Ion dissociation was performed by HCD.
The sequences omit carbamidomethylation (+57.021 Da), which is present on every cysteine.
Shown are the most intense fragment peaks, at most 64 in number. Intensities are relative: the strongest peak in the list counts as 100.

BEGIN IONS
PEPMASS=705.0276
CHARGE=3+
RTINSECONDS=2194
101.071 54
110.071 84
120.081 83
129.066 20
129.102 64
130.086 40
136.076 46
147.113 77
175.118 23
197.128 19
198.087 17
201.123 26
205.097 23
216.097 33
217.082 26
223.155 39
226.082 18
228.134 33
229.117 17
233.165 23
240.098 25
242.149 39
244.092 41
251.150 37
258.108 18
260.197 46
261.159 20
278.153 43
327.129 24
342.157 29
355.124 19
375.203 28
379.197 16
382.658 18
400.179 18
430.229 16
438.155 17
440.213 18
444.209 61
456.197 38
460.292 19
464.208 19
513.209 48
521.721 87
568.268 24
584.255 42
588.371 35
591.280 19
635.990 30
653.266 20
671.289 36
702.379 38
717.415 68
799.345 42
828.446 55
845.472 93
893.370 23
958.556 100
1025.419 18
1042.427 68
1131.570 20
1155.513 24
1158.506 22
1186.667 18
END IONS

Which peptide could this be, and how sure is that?
1. FGHNQSQQDILQENTILK 0.99

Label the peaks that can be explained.
imm. Q at 101.071 | imm. H at 110.071 | imm. F at 120.081 | y1-H2O at 129.102 | y1-NH3 at 130.086 | y1 at 147.113 | internal-QS-H2O at 198.087 | internal-DI-CO at 201.123 | b2 at 205.097 | internal-QS at 216.097 | internal-DI at 229.117 | internal-QE-H2O at 240.098 | internal-LQ at 242.149 | internal-QD at 244.092 | internal-QE at 258.108 | y2 at 260.197 | b3 at 342.157 | b7 2+ at 400.179 | b4 at 456.197 | b8 2+ at 464.208 | b9-NH3 2+ at 513.209 | b9 2+ at 521.721 | b5 at 584.255 | y5 at 588.371 | b6 at 671.289 | y6 at 717.415 | b7 at 799.345 | y7-NH3 at 828.446 | y7 at 845.472 | y8 at 958.556 | b9 at 1042.427 | b10 at 1155.513 | y10 at 1186.667

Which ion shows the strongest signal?
m/z 958.556 is labelled y8, which refers to the last 8 residues (LQENTILK), charge 1+.